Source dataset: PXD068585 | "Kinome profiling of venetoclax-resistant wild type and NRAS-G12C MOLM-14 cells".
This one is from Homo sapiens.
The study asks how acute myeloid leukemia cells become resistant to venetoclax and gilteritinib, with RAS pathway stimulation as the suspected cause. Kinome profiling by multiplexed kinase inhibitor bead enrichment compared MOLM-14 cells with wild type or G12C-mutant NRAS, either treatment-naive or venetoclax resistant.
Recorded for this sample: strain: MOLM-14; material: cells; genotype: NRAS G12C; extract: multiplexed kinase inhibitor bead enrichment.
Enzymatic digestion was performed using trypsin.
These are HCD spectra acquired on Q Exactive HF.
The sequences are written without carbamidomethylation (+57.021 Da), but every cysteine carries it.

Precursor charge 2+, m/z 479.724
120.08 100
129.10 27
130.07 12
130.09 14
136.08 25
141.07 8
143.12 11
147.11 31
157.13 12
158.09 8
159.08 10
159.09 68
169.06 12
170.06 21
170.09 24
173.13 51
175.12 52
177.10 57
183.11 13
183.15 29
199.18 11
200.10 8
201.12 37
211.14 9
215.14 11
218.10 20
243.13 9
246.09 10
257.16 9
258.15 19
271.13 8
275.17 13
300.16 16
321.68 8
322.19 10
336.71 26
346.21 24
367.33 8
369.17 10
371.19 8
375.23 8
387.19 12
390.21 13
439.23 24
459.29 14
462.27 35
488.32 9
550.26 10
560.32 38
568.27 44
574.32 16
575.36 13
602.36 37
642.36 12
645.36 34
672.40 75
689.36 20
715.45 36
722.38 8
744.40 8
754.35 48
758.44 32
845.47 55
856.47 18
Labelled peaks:
| m/z | ion |
|---|---|
| 120.08 | F immonium |
| 136.08 | Y immonium |
| 158.09 | y1-NH3 |
| 159.09 | W immonium |
| 175.12 | y1 |
| 177.10 | a2 |
| 369.17 | y5-NH3 2+ |
| 439.23 | y3 |
| 550.26 | y4-H2O |
| 568.27 | y4 |
| 754.35 | y5 |
What it could be: {"GFWETYR": "95%"}
Modified residues: none; Bonds covered: 4 of 6; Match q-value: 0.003; Protein match: LIM domain kinase 1 (LIMK1, P53667); Protein positions: 627-633; Order not shown by the fragments: G1-F2, T5-Y6
Likely co-fragmented peptide: ISLADIAQK (2+, m/z 479.78): y1 147.11, b2 201.12, y2 275.17, y3 346.21, y4 459.29, y5 574.32, y6 645.36, y7 758.44, y8 845.47